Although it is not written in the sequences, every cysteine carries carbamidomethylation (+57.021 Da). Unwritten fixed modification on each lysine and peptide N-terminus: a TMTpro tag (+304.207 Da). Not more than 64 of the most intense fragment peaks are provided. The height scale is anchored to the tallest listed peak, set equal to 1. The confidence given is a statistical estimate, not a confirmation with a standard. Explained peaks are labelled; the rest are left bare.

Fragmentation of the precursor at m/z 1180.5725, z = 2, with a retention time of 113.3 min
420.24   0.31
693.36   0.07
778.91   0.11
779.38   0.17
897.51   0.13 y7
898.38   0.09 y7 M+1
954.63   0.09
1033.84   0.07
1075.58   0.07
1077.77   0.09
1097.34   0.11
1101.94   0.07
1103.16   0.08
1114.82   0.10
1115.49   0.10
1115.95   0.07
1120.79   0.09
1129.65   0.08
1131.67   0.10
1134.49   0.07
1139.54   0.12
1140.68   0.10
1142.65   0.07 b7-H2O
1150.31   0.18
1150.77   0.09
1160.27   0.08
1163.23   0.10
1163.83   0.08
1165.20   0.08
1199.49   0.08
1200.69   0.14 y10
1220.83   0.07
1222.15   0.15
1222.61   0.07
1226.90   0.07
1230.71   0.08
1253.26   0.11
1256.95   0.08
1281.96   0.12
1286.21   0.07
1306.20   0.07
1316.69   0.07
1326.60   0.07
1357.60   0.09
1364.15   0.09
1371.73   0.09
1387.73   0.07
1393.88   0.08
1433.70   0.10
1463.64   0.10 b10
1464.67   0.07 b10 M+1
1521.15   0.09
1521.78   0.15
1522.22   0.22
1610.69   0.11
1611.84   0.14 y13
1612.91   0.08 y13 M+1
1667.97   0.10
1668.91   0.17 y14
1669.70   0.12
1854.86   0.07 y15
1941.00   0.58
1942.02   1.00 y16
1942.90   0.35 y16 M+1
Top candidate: NSWGPQWGMN[Deamidated]GYFLIER, unlikely; else N[Deamidated]SWGPQWGMNGYFLIER, unlikely

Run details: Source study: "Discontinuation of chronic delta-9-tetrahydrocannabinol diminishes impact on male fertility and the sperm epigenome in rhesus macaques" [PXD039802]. Species sampled: Macaca mulatta. Protease for the digest: trypsin. Data were collected on Orbitrap Fusion. Fragment masses are of low resolution, good to about 0.5 m/z.